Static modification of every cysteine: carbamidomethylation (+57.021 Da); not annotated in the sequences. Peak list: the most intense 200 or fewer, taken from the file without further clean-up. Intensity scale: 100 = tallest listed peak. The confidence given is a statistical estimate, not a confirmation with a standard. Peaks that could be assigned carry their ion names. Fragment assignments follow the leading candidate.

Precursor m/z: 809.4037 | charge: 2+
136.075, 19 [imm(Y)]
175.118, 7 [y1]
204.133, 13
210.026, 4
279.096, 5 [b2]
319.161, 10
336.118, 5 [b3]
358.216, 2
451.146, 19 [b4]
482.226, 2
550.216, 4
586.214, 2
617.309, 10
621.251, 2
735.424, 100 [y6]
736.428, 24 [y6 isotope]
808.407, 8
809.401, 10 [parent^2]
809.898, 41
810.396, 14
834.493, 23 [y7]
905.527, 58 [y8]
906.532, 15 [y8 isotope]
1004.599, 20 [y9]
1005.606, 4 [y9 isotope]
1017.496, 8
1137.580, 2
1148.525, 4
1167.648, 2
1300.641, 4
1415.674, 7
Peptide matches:
1. YDGDYVAVPVNIHR | 99%
Chemical formula: C73H108N20O22 | Monoisotopic mass: 1616.7947 Da | Mass error: -1.1 ppm | Bonds covered: 8 of 13 | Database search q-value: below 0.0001 | Source protein: Mannose/glucose ABC transporter, glucose-binding periplasmic protein (gtsA, Q88P38) | Residues whose order the peaks leave open: Y1-D2, P9-H13

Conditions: Sample source (organism): Pseudomonas putida KT2440. Experimental condition: strain: PaW85 (KT2440 isogenic); material: whole cells; genotype: rluA deletion; medium: M9 glucose + casamino acids; time: mid-log phase. Enzyme used for proteolysis: trypsin. Source instrument: LTQ Orbitrap XL.